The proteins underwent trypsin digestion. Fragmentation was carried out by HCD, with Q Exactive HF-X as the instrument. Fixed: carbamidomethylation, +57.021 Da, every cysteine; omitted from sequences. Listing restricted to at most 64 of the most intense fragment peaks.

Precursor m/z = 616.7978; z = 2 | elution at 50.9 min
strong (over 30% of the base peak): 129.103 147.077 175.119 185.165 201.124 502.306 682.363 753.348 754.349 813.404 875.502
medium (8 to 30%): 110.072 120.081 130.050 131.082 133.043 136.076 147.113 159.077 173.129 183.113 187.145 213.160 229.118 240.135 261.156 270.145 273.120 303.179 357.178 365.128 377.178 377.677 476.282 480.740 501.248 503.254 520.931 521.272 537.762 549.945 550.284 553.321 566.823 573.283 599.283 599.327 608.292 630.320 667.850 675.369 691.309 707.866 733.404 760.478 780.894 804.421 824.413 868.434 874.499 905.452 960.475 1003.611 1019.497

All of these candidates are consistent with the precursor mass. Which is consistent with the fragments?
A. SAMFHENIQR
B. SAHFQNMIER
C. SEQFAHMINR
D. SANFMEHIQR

Option: D; peptide: SANFMEHIQR. In terms of matched b and y ions, the counts are 5 for A, 4 for B, 2 for C and 11 for D.

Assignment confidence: firm
Marked peaks:
  175.119 y1+
  813.404 y6+
  682.363 y5+
  273.120 b3+
  553.321 y4+
  110.072 immonium H
  960.475 y7+
  537.762 y8++
  131.082 a2+
  573.283 y9++
  159.077 b2+
  120.081 immonium F
  303.179 y2+
  480.740 y7++